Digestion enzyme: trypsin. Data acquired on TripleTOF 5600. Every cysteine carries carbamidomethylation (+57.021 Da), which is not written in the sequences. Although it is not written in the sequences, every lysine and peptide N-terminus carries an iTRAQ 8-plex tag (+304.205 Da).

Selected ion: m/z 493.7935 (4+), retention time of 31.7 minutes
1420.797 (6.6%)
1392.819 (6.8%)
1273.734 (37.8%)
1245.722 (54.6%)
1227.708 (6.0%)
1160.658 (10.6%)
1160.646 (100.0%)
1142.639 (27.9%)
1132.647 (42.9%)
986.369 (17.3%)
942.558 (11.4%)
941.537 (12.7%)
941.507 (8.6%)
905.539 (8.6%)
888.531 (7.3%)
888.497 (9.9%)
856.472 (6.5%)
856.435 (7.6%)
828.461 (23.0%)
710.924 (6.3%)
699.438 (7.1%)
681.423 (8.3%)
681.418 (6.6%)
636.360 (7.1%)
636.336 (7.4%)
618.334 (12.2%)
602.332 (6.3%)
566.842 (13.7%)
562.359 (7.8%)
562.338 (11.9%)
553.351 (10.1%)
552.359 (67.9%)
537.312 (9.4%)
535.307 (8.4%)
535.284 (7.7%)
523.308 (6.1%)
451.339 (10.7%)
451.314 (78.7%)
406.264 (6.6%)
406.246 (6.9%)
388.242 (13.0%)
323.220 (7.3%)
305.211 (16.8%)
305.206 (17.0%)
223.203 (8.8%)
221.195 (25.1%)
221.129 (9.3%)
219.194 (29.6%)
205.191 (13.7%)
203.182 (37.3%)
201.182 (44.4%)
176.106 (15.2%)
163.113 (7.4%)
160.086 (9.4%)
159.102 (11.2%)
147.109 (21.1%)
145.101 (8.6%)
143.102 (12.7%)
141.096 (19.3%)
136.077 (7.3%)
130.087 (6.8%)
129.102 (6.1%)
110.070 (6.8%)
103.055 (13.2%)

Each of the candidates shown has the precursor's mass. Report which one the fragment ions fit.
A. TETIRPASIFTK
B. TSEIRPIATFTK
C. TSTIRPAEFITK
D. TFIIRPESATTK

A; TETIRPASIFTK. For the b and y ions, the match counts are 11 for A, 6 for B, 5 for C and 5 for D.

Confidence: very strong
Peak assignments: [(451.314, "y1"), (552.359, "y2"), (699.438, "y3"), (406.264, "b1"), (535.307, "b2"), (636.360, "b3"), (905.539, "b5"), (537.312, "b7(2+)"), (1160.658, "b8"), (1273.734, "b9"), (1420.797, "b10"), (681.423, "y3-H2O"), (710.924, "y10-NH3(2+)"), (618.334, "b3-H2O"), (888.497, "b5-NH3"), (1142.639, "b8-H2O"), (1392.819, "a10"), (305.211, "intact tag")]